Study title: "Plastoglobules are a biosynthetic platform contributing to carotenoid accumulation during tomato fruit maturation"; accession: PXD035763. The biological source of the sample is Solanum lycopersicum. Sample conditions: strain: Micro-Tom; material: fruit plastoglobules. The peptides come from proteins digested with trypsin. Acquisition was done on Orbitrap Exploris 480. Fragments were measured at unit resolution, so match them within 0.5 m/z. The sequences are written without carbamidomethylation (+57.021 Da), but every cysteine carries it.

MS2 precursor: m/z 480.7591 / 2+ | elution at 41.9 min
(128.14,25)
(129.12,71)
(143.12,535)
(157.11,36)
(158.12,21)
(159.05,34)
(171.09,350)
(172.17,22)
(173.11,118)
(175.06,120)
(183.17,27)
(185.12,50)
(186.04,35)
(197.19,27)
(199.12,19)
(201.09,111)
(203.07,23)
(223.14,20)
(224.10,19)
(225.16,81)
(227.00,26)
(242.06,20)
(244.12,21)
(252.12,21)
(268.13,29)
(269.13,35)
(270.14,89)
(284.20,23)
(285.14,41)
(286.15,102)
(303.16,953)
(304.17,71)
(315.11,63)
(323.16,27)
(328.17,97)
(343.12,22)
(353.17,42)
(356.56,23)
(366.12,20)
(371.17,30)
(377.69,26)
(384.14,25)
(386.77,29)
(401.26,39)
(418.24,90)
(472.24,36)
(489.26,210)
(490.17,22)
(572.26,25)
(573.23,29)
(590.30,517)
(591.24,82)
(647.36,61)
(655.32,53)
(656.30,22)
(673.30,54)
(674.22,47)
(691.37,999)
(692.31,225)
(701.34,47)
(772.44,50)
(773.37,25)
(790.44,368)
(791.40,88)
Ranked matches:
* GLVTTADQR, probability 99%
Chemical formula: C39H69N13O15
Calculated mass: 959.5036 Da
Mass error: +0.0 ppm
Cleavages seen: 7 of 8
Order not shown by the fragments: G1-L2
Identified fragments: 143.12 [a2], 157.11 [y1-H2O], 171.09 [b2], 175.06 [y1], 252.12 [b3-H2O], 270.14 [b3], 285.14 [y2-H2O], 286.15 [y2-NH3], 303.16 [y2], 353.17 [b4-H2O], 371.17 [b4], 401.26 [y3-NH3], 418.24 [y3], 489.26 [y4], 490.17 [y4+i], 572.26 [y5-H2O], 573.23 [y5-NH3], 590.30 [y5], 591.24 [y5+i], 673.30 [y6-H2O], 691.37 [y6], 692.31 [y6+i], 772.44 [y7-H2O], 790.44 [y7], 791.40 [y7+i]